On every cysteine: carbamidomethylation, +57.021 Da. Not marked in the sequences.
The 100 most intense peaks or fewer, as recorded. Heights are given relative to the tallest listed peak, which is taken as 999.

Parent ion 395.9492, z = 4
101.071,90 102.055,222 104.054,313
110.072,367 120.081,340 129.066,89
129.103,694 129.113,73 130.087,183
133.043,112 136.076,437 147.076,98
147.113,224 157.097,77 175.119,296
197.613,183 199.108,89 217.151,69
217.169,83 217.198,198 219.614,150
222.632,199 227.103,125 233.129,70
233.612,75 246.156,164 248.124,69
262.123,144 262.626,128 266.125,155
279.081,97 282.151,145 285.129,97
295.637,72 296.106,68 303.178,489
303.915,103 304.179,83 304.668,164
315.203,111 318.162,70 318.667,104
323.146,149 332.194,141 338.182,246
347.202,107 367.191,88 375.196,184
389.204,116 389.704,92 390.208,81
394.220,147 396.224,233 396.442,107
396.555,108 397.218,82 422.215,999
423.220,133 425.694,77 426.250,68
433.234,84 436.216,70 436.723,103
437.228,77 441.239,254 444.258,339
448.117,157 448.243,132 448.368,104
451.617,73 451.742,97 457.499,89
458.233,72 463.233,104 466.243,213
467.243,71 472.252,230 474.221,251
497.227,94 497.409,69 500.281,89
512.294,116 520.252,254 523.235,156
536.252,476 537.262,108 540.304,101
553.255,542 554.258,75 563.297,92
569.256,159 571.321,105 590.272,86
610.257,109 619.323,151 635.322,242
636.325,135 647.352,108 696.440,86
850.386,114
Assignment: KKFPEDGSEPYGAR
How sure: very strong, 99%
PTMs: none | Molecular formula: C70H105N19O23 | Calculated mass: 1579.7631 Da | Bond coverage: 6 of 13 | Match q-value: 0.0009 | Source protein: Fructose-1,6-bisphosphatase isozyme 2 (Fbp2, P70695) | Location: 231-244 | Species: Mus musculus | Precursor neutral mass: 1579.768 Da | Order not fixed by the main ion series: F3-E9
Fragment matches: imm(E) (102.055); imm(F) (120.081); b_2²⁺ (129.103); imm(R) (129.113); imm(Y) (136.076); y_1 (175.119); y_2 (246.156); y_5²⁺ (282.151); y_3 (303.178); y_3 M+1 (304.179); b_8-H2O²⁺ (436.216); y_4 (466.243); y_4 M+1 (467.243); y_5 (563.297)

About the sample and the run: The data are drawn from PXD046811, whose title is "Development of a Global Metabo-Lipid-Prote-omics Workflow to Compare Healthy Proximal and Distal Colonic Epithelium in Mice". organism=Mus musculus. The sample: genotype: wild type; health: healthy. Digestion enzyme: trypsin. Run on Q Exactive HF-X, fragmented with HCD.